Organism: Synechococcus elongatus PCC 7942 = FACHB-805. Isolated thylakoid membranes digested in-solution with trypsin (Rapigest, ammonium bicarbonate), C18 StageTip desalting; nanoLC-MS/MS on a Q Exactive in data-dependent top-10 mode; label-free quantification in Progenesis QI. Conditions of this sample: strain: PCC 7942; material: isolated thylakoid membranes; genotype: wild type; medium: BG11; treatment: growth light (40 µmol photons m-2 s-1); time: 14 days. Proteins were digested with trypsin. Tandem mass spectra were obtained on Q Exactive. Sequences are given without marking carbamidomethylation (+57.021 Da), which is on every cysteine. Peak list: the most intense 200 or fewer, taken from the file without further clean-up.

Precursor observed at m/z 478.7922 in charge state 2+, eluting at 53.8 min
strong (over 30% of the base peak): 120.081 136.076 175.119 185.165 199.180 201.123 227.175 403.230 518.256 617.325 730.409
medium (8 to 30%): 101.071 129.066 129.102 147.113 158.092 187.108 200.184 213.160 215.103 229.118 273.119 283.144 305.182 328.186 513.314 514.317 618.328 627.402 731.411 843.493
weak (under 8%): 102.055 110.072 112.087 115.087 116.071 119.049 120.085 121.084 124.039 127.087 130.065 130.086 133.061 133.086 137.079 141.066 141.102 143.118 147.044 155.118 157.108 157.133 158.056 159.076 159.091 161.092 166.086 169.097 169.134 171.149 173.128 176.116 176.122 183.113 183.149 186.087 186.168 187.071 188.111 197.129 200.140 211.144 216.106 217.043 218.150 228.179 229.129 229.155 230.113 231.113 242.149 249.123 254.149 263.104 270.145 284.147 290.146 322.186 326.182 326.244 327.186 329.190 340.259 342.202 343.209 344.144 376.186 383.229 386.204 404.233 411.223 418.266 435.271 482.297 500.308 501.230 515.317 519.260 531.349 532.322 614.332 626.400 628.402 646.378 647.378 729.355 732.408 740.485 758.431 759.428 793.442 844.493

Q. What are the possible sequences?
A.
#1 LLLVDIDR, 0.99

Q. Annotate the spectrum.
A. 199.18 -> a2; 175.12 -> y1; 730.41 -> y6; 227.18 -> b2; 617.33 -> y5; 403.23 -> y3; 518.26 -> y4; 731.41 -> y6 M+1; 328.19 -> internal LVD; 273.12 -> y2-NH3; 843.49 -> y7; 200.18 -> a2 M+1; 618.33 -> y5 M+1; 158.09 -> y1-NH3; 519.26 -> y4 M+1; 404.23 -> y3 M+1; 844.49 -> y7 M+1; 228.18 -> b2 M+1; 176.12 -> y1 M+1; 290.15 -> y2; 112.09 -> R-NH3 immonium; 501.23 -> y4-NH3; 386.20 -> y3-NH3; 340.26 -> b3; 732.41 -> y6 M+2; 329.19 -> internal LVD M+1; 326.24 -> internal LLV; 157.11 -> y1-H2O; 344.14 -> internal DID

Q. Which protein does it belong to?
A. Cobyric acid synthase (cobQ, Q31RS6), residues 161 to 168; number of other genes with the same peptide: 1.

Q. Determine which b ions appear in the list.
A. b2 and b3.

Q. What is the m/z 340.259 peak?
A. That's b3 at m/z 340.259, in other words the first 3 residues (LLL), charge 1+.

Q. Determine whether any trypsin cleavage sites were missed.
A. No site was missed.